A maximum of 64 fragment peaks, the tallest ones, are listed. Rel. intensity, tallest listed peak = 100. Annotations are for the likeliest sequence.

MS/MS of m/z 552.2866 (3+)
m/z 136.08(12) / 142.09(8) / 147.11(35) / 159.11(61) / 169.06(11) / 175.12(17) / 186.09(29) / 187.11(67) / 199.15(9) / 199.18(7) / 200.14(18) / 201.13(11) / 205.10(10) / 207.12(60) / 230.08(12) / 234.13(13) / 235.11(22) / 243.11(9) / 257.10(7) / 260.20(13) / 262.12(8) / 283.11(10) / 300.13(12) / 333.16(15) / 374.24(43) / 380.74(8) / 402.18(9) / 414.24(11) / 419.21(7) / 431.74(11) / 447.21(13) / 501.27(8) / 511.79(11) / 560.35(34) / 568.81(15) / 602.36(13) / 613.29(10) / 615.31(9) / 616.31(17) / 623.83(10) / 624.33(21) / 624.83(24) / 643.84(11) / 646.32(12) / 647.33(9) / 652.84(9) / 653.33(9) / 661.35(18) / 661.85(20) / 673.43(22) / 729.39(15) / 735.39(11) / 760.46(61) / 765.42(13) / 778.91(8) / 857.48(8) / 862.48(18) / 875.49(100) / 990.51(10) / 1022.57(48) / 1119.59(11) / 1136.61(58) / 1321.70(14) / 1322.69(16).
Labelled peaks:
147.11 y1+ +K
260.20 y2+ +I
374.24 y3+ +N
560.35 y4+ +K(cm)
673.43 y5+ +L
760.46 y6+ +S
380.74 y6++
875.49 y7+ +D
1022.57 y8+ +F
511.79 y8++
1136.61 y9+ +N
568.81 y9++
1321.70 y11+ +GQ
661.35 y11++
187.11 b2+ +VS
857.48 y7-H2O+
1119.59 y9-NH3+
623.83 y10-H2O++
624.33 y10-NH3++
652.84 y11-NH3++
159.11 a2+
186.09 GQ internal
201.13 SL internal
205.10 FG internal
207.12 SF-CO internal
234.13 NF-CO internal
235.11 SF internal
243.11 QN internal
262.12 NF internal
300.13 GQN internal
333.16 FGQ internal
414.24 LK(cm)N internal
447.21 FGQN internal
501.27 SLK(cm)N internal
624.83 y10-NH3++ 13C
661.85 y11++ 13C
1322.69 y11+ 13C
Possible identities:
1. VSFGQNFDSLK(cm)NIK (confidence 0.75)
Observed mass: 1653.838 Da

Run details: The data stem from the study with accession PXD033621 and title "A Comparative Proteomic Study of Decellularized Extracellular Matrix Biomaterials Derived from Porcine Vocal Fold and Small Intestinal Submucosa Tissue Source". Source organism: Sus scrofa. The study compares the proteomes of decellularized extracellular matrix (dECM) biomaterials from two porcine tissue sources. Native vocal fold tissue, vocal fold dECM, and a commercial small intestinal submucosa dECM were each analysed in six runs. Conditions of this sample: material: small intestinal submucosa; treatment: decellularized (commercial). Peptides were generated by digestion with trypsin. What were the spectra measured on? Orbitrap Fusion.